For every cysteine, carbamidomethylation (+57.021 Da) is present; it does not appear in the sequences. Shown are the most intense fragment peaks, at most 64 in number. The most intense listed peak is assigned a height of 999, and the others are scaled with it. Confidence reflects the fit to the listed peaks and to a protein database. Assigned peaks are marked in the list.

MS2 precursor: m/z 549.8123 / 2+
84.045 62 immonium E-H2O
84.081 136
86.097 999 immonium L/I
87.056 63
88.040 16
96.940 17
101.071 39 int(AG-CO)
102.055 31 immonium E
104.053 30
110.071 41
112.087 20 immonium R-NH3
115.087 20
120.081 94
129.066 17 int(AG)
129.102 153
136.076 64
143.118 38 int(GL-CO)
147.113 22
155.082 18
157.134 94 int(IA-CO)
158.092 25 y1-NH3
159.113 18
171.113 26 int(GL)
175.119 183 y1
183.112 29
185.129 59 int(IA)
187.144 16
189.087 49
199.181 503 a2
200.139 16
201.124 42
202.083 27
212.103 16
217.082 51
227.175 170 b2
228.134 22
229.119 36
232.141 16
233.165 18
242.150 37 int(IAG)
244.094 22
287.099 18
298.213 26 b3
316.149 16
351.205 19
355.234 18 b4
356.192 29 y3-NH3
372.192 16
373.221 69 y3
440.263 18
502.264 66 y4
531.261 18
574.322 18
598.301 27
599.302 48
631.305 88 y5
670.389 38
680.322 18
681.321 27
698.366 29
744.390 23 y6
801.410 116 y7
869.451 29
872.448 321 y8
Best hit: LIAGLEEPTR - 0.99
PTMs: none; Elemental formula: C48H83N13O16; Mass error: +1.8 ppm; Backbone bonds with an ion: 7 of 9; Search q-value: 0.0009; Measured neutral mass: 1097.610 Da; Order not shown by the fragments: P8-T9

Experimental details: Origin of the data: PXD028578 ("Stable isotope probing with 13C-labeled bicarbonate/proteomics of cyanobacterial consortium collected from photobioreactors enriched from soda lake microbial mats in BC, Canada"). The sample was taken from Phormidium sp. OSCR. The digestion used trypsin. Fragmentation by HCD; spectra measured on Q Exactive.